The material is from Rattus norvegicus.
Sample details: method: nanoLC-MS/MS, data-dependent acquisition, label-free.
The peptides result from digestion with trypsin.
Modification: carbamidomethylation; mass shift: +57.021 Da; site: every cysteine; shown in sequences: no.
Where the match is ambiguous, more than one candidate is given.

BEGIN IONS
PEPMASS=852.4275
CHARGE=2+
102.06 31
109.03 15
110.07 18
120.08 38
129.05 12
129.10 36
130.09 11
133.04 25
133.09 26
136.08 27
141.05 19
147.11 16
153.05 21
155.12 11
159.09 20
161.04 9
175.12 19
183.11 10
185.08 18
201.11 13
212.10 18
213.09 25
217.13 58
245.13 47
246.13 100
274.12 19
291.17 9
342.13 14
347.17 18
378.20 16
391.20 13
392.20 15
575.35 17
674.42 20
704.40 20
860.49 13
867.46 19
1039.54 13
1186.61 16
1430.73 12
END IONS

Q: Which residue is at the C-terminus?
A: Lysine (K).

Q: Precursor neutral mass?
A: Neutral mass = 2 × (m/z − 1.00728) = 1702.840 Da.

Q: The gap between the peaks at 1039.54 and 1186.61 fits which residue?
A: They sit 147.07 apart, and that matches phenylalanine (F) (residue mass 147.07).

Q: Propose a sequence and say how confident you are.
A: CLPFFTAYGGVLSGSK [99%]

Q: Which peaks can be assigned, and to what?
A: 120.08 [imm(F)], 129.10 [y1-H2O], 130.09 [y1-NH3], 133.04 [a1], 136.08 [imm(Y)], 147.11 [y1], 246.13 [a2], 274.12 [b2], 291.17 [y3], 378.20 [y4], 392.20 [int. PFF], 704.40 [y8], 867.46 [y9], 1039.54 [y11], 1186.61 [y12], 1430.73 [y14]